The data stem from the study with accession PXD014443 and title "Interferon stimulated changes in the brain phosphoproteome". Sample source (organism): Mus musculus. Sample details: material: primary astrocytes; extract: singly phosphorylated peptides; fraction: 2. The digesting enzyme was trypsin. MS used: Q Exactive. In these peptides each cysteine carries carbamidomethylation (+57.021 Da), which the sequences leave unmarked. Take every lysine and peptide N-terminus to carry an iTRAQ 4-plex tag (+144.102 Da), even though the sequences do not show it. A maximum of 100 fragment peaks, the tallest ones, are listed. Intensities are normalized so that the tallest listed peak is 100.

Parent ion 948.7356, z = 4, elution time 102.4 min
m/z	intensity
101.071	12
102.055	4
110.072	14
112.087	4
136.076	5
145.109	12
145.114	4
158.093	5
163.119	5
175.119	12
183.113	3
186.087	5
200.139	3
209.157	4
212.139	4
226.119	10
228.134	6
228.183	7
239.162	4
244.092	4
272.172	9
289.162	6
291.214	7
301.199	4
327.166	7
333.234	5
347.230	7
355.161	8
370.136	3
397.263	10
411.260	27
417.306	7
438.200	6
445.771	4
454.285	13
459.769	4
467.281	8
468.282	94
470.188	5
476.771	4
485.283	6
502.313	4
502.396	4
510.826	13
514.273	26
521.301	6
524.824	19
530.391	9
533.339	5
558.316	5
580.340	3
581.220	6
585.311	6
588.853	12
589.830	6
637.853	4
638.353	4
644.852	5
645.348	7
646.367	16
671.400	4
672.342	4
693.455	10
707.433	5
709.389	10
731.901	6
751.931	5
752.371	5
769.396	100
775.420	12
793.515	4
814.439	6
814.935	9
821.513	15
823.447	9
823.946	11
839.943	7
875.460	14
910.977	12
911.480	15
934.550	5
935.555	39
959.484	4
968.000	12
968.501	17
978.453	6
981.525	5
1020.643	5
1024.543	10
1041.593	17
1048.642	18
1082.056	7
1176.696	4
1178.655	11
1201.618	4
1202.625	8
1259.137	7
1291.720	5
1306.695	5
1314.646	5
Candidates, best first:
* KIYQNIQDGS[+79.9663]LDLNAAESGVQHKPSAPQGGR as its M+1 isotope (confidence 85%)
Calculated monoisotopic mass: 3789.9165 Da
Matched intensity: 78%
Cleavages seen: 24 of 30
Precursor neutral mass: 3790.913 Da (M+1 peak)
Residues whose order the peaks leave open: G9-L11, G19-Q21, P27-Q28
What each peak is:
175.119	y1 +R
289.162	y3 +GG
514.273	y5 +PQ
585.311	y6 +A
672.342	y7 +S
769.396	y8 +P
1041.593	y9 +K
521.301	y9²⁺
1178.655	y10 +H
589.830	y10²⁺
731.901	y13²⁺ +GVQ
775.420	y14²⁺ +S
839.943	y15²⁺ +E
875.460	y16²⁺ +A
910.977	y17²⁺ +A
968.000	y18²⁺ +N
1024.543	y19²⁺ +L
1082.056	y20²⁺ +D
417.306	b1 +K
209.157	b1²⁺
530.391	b2 +I
693.455	b3 +Y
347.230	b3²⁺
821.513	b4 +Q
411.260	b4²⁺
935.555	b5 +N
468.282	b5²⁺
1048.642	b6 +I
524.824	b6²⁺
1176.696	b7 +Q
588.853	b7²⁺
1291.720	b8 +D
646.367	b8²⁺
158.093	y1-NH3
752.371	y8-NH3
644.852	y11-H2O²⁺
645.348	y11-NH3²⁺
959.484	y18-NH3²⁺
1201.618	y23-H3PO4²⁺
1259.137	y24-H3PO4²⁺
459.769	b5-NH3²⁺
580.340	b7-NH3²⁺
637.853	b8-NH3²⁺
709.389	b10-H3PO4²⁺
823.447	b12-H3PO4²⁺
502.396	a2
793.515	a4
1020.643	a6
186.087	internal NA
200.139	internal NI-CO
226.119	internal PQ
228.134	internal NI
244.092	internal QD
101.071	immonium Q
102.055	immonium E
110.072	immonium H
112.087	immonium R-NH3
136.076	immonium Y
145.109	whole tag
638.353	b8-NH3²⁺+i
823.946	b12-H3PO4²⁺+i
911.480	y17²⁺+i
968.501	y18²⁺+i